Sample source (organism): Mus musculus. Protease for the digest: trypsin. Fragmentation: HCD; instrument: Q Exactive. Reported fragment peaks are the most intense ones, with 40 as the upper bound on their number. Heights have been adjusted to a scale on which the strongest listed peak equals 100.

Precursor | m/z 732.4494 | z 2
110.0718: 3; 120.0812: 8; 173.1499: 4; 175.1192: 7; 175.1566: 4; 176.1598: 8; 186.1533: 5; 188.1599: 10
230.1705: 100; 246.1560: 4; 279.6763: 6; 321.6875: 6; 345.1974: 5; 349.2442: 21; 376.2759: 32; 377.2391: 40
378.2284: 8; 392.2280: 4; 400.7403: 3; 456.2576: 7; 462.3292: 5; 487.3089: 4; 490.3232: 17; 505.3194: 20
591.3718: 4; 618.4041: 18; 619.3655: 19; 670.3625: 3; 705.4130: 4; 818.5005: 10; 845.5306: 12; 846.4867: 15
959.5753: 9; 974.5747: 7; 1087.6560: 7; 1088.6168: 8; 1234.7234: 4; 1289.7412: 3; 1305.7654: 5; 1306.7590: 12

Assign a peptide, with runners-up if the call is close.
(+229.16)-FLENLLEK(+229.16) (prob. 99%)

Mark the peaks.
120.0812 (immonium F), 230.1705 (cleaved tag), 349.2442 (a1), 376.2759 (y1), 377.2391 (b1), 462.3292 (a2), 487.3089 (y2-H2O), 490.3232 (b2), 505.3194 (y2), 591.3718 (a3), 618.4041 (y3), 619.3655 (b3), 818.5005 (a5), 845.5306 (y5), 846.4867 (b5), 959.5753 (b6), 974.5747 (y6), 1087.6560 (y7), 1088.6168 (b7)

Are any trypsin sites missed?
Count: 0.

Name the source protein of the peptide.
DnaJ heat shock protein family (Hsp40) member C13 (Dnajc13, D4AFX7), residues 507 to 514.

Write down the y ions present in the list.
y1, y2, y3, y5, y6 and y7.